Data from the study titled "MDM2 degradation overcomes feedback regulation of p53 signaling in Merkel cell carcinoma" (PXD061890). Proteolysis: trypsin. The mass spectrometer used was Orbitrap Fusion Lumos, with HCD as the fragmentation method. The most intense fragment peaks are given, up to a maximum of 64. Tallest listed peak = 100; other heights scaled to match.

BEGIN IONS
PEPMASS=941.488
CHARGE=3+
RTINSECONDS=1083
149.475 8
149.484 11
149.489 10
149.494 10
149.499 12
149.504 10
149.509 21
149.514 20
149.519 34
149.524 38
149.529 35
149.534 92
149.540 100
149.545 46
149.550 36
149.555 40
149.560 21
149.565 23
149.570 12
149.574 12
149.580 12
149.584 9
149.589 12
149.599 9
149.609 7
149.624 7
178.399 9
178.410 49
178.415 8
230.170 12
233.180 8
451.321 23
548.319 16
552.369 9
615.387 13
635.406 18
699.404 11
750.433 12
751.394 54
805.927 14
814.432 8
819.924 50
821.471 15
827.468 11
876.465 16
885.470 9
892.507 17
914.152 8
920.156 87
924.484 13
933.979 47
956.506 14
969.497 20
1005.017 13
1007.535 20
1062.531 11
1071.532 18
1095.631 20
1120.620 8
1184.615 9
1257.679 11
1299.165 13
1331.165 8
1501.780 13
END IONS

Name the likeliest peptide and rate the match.
[+304.2071]-NK[+304.2071]EDQYDHLDAADM[+15.9949]TK[+304.2071] [0.99]

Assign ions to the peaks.
ion	m/z
y_1	451.32
y_2	552.37
y_3	699.40
y_4	814.43
y_5	885.47
y_6	956.51
y_7	1071.53
y_8	1184.62
b_4	1095.63
b_4(2+)	548.32
b_7	1501.78
b_7(2+)	751.39
b_8(2+)	819.92
b_9(2+)	876.47
b_10(2+)	933.98
b_11(2+)	969.50
b_12(2+)	1005.02
b_13(2+)	1062.53
y_3-CH4SO	635.41
y_4-CH4SO	750.43
y_5-CH4SO	821.47
y_6-CH4SO	892.51
y_7-CH4SO	1007.54
y_8-CH4SO	1120.62
y_9-CH4SO	1257.68
parent-CH4SO(3+)	920.16

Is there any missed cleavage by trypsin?
After K2; 1 in total.